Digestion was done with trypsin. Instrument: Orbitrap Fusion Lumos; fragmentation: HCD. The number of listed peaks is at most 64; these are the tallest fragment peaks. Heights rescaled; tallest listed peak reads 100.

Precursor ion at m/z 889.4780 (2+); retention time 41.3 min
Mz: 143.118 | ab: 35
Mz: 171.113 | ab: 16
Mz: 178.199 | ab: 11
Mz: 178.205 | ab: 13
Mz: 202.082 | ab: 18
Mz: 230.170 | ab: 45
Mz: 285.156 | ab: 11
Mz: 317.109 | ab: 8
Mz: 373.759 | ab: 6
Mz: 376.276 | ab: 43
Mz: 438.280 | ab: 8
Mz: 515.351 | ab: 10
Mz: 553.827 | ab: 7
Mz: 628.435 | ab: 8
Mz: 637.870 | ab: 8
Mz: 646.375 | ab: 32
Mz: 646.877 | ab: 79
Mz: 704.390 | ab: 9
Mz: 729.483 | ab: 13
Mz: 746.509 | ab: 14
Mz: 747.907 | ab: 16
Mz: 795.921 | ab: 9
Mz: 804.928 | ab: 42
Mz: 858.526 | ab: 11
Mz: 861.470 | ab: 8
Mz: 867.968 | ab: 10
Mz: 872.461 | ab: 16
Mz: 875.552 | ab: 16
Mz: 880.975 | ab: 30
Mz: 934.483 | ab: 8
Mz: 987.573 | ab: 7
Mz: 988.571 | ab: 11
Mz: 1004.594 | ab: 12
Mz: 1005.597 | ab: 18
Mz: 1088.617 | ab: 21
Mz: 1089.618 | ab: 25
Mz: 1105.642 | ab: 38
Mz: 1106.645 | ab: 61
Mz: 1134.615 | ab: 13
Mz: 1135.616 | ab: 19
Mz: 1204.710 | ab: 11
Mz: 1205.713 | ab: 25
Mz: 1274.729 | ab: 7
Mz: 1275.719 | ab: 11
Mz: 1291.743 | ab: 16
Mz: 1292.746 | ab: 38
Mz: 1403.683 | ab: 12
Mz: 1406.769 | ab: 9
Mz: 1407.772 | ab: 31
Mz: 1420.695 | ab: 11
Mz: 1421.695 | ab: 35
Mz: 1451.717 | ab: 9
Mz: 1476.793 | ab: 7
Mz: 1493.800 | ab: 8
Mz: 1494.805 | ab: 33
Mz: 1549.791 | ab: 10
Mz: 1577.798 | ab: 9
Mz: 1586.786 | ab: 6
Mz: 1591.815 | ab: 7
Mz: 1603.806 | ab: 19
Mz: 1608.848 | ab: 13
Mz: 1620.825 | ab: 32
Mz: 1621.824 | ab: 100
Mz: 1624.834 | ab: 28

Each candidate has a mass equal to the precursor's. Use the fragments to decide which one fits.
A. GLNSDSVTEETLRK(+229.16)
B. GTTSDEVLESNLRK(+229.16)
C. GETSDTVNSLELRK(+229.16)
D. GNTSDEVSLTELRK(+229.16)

Option A, GLNSDSVTEETLRK(+229.16). Matched b and y ions per candidate: 12 for A, 1 for B, 1 for C and 2 for D.

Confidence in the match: 0.99
Annotation: a2 at 143.118, b2 at 171.113, cleaved tag at 230.170, b3 at 285.156, NSD internal at 317.109, y1 at 376.276, y2-NH3 at 515.351, y3-NH3 at 628.435, y9^2 at 646.375, y4-NH3 at 729.483, y4 at 746.509, y5-NH3 at 858.526, y5 at 875.552, y6-NH3 at 987.573, y6 at 1004.594, y7-NH3 at 1088.617, y7-NH3 M+1 at 1089.618, y7 at 1105.642, y8 at 1204.710, y9 at 1291.743, y10 at 1406.769, y11 at 1493.800